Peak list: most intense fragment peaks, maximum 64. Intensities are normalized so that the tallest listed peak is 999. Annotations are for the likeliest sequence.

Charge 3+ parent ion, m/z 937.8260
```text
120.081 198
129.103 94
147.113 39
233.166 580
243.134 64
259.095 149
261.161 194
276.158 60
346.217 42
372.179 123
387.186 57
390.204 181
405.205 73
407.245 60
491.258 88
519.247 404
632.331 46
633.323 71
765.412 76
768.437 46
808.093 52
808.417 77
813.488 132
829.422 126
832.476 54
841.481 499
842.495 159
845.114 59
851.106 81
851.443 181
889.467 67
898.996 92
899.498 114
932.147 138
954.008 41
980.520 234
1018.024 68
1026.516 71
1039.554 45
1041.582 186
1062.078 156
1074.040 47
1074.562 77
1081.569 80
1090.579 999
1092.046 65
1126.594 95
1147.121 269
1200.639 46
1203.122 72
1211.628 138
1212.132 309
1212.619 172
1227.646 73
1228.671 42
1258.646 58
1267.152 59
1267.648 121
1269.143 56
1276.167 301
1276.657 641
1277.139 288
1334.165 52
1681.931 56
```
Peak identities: 1090.579 y18++ | 233.166 a2+ | 841.481 y14++ | 519.247 b4+ | 1212.132 y20++ iso1 | 1276.167 y21++ | 1147.121 y19++ | 980.520 y16++ | 120.081 immonium F | 261.161 b2+ | 390.204 b3+ | 851.443 y21+++ iso1 | 259.095 internal EE | 1211.628 y20++ | 932.147 parent-NH3+++ | 372.179 internal IEE | 1267.648 y21-NH3++ | 899.498 y15++ iso1 | 129.103 y1-H2O+ | 898.996 y15++ | 851.106 y21+++ | 1081.569 b18-NH3++ | 405.205 y3+ | 1203.122 y20-NH3++ | 243.134 internal IE | 276.158 y2+ | 1267.152 y21-H2O++ | 387.186 y3-H2O+ | 1681.931 y14+ | 832.476 y14-H2O++ | 808.093 y20+++ | 632.331 b5+ | 147.113 y1+
Peptide candidates:
#1 FIEEIGYYDPTKRPEVLKIDEEK, 0.90
Modified residues: none
Matched intensity: 65%
Cleavages seen: 10 of 22
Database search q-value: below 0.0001
Protein: Small ribosomal subunit protein bS16 (rpsP, A0A8S0Y430)
Precursor neutral mass: 2810.456 Da

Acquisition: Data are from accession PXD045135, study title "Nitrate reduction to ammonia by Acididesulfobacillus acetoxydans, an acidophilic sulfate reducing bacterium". Sample species: Acididesulfobacillus acetoxydans. Recorded for this sample: strain: DSM 29876; material: cells; medium: anoxic basal medium with glycerol and yeast extract; time: mid-exponential phase; treatment: nitrate as electron acceptor (20 mM nitrate). Proteins were cut into peptides with trypsin. Fragmentation: HCD; instrument: Orbitrap Exploris 480.